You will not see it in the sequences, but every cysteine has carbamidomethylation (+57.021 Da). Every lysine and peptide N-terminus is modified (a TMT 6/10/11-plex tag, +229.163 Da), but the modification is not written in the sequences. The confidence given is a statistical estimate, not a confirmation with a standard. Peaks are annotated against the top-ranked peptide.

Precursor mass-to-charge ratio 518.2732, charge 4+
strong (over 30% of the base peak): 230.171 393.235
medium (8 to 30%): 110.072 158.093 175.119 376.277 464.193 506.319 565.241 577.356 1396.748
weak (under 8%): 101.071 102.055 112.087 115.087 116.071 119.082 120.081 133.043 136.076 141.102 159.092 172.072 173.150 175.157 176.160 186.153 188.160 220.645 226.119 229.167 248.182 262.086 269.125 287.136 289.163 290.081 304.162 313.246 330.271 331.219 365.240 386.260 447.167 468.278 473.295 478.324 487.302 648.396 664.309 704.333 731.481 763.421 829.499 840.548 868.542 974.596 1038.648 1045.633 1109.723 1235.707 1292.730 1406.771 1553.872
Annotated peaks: 102.055 is immonium E | 112.087 is immonium R-NH3 | 133.043 is immonium C(cam) | 136.076 is immonium Y | 158.093 is y1-NH3 | 175.119 is y1 | 230.171 is cleaved tag | 287.136 is y2-NH3 | 304.162 is y2 | 365.240 is a1 | 393.235 is b1 | 447.167 is y3-NH3 | 464.193 is y3 | 478.324 is a2 | 506.319 is b2 | 565.241 is y4 | 577.356 is b3 | 648.396 is b4 | 664.309 is y5 | 763.421 is b5 | 1235.707 is b7 | 1292.730 is b8 | 1406.771 is b9
Match: YLAADKDGNVTCER
Estimated probability: 99%
Modifications: only the fixed ones
Mass error: +0.9 ppm
Explained intensity: 62%
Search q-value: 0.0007
Source protein: Fascin (FSCN1, Q16658)
Organism: Homo sapiens

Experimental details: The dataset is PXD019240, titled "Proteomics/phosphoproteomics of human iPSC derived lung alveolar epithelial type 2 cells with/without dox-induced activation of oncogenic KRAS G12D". The sample was taken from Homo sapiens. Sample details: strain: iPSC line with NKX2-1 GFP and SFTPC tdTomato reporters; material: iPSC-derived alveolar epithelial type 2 cells; genotype: doxycycline-inducible KRAS G12D in AAVS1; extract: whole proteome; tmt mix: doxycycline vs vehicle. Digestion: trypsin. Acquired on Q Exactive HF-X. These are deconvoluted peaks, so an ion of higher charge, the precursor included, can appear at its 1+ m/z.